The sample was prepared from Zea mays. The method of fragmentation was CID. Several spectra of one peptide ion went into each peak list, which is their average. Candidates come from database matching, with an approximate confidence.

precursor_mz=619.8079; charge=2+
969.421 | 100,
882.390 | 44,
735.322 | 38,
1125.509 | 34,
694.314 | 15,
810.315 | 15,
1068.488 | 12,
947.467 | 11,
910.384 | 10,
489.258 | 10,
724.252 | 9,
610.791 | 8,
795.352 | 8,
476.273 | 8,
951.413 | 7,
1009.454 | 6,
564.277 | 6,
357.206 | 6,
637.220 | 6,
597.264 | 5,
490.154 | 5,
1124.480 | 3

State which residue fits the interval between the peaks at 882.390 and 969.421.
Observed difference: 87.031. Matching residue: serine (S). Residue mass: 87.032.

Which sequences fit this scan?
LGVSFDMNEVK
Probability: 0.99

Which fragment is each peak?
489.258 [y(4)]; 735.322 [y(6)]; 882.390 [y(7)]; 969.421 [y(8)]; 1068.488 [y(9)]; 1125.509 [y(10)]; 357.206 [b(4)]; 951.413 [y(8)-H2O]; 610.791 [precursor-H2O++]; 490.154 [internal DMNE]

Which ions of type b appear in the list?
b4.

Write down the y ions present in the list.
y4, y6, y7, y8, y9 and y10.

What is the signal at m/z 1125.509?
It is y(10) at m/z 1125.509: the last 10 residues (GVSFDMNEVK), charge 1+.

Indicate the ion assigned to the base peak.
m/z 969.421 is assigned as y(8), that is, the last 8 residues (SFDMNEVK), charge 1+.